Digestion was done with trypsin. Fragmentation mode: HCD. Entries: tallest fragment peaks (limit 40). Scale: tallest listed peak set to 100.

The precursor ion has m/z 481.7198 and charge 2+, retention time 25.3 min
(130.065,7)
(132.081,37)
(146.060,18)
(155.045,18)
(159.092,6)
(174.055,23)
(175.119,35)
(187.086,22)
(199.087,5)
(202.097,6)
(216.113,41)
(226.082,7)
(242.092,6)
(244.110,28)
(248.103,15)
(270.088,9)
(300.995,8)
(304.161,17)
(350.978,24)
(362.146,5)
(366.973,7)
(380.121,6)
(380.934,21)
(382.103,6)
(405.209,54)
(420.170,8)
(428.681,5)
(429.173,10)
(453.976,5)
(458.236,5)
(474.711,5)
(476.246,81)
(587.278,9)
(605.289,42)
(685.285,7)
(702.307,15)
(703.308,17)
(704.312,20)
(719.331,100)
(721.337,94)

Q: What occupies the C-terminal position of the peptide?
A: Arginine, i.e. R.

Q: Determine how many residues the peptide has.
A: Residue count: 8.

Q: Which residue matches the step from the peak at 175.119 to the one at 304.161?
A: The spacing of 129.042 matches glutamate (E), whose residue mass is 129.043.

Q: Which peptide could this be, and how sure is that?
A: GWNEATER 99%

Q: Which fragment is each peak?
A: immonium W at 159.092; y1 at 175.119; a2 at 216.113; b2 at 244.110; y2 at 304.161; y3 at 405.209; y4-H2O at 458.236; y4 at 476.246; y5-H2O at 587.278; y5 at 605.289; y6-NH3 at 702.307; y6 at 719.331

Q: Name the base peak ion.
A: m/z 719.331 is identified as y6, representing the last 6 residues (NEATER), charge 1+.